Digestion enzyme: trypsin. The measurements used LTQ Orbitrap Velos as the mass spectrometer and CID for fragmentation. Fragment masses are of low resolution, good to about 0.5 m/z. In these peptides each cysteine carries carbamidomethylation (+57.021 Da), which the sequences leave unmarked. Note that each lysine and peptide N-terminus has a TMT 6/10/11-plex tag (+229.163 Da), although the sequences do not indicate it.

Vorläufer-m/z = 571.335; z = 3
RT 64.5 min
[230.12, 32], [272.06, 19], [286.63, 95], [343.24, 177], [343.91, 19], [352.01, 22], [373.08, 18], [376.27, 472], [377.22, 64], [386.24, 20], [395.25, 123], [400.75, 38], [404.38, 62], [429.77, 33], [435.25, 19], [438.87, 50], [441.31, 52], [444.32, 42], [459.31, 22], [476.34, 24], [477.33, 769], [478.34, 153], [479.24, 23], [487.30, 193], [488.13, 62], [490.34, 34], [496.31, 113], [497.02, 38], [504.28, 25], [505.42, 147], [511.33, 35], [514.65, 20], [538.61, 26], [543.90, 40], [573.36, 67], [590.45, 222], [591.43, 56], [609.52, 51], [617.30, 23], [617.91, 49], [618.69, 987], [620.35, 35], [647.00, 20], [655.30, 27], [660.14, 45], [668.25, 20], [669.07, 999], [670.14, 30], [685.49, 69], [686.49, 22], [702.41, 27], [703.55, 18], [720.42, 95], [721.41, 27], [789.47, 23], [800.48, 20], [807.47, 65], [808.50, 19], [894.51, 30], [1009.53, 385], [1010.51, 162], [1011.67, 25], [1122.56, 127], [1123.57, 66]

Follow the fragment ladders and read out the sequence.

Precursor m/z = 571.335, charge = 3+, neutral mass = 1710.983 Da.

Beginning at water plus a proton (19.018), read the y ions from the C-terminus:
y1 376.27: +357.25 = K(+229.16)
y2 477.33: +101.06 = T
y3 590.45: +113.12 = L/I
The gap from the last y ion to the whole peptide (MH+) is 1121.54, which corresponds to residues left unassigned

With a proton (1.007) as the starting point, the b ladder from the N-terminus reads:
b1 343.24: +342.23 = L/I with the terminal +229.16
b2 490.34: +147.10 = F
b4 720.42: +230.08 = perhaps D + D, or E + T, or M + V (order unknown)
b5 807.47: +87.05 = S
b6 894.51: +87.04 = S
b7 1009.53: +115.02 = D
b8 1122.56: +113.03 = L/I
From the last b ion up to MH+ less water: 571.42 = residues left unassigned

Putting the steps together: LF[gap 230.08]SSDLLTK. This is not a full sequence. L is written for L/I.

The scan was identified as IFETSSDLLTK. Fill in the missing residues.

ET accounts for the 230.08 gap (calc. 230.090).
Calculated mass 1710.981 Da; observed 1710.983 Da.

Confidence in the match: 0.99
Marked peaks:
y1 +K 376.27
y2 +T 477.33
y3 +L 590.45
b1 +I 343.24
b2 +F 490.34
b4 +ET 720.42
b5 +S 807.47
b5 2+ 404.38
b6 +S 894.51
b7 +D 1009.53
b7 2+ 505.42
b8 +L 1122.56
b9 2+ +L 618.69
b10 2+ +T 669.07
y2-H2O 459.31
y3-NH3 573.36
y5-H2O 800.48
b4-H2O 702.41
b5-H2O 789.47
b5-H2O 2+ 395.25
b7-H2O 2+ 496.31
y1 13C 377.22
y2 13C 478.34
b4 13C 721.41
b5 13C 808.50
b7 13C 1010.51
b8 13C 1123.57